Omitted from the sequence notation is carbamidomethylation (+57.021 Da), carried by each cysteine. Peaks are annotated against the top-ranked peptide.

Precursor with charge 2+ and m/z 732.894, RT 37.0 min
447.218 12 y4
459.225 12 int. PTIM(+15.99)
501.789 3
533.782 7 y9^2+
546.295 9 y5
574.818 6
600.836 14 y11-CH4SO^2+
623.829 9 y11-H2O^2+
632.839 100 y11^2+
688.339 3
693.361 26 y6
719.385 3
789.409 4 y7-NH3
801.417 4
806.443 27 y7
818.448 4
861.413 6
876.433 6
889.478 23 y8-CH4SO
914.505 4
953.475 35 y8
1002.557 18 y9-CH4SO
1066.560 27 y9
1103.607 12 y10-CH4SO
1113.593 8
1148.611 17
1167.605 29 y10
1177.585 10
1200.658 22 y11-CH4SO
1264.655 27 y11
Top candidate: SIPTIM(+15.99)IFVNGEK, probability 0.99
Matched intensity: 85%
Bond coverage: 8 of 12
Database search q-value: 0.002
Precursor neutral mass: 1463.773 Da
Residues the ladder does not order: S1-I2, N10-K13

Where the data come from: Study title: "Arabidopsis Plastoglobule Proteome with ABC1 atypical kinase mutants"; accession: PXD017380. The sample was sourced from Arabidopsis thaliana. Sample conditions: strain: Col-0; time: 2.5 weeks growth; medium: soil, 16 hour photoperiod. The protease used was trypsin. Source instrument: Q Exactive.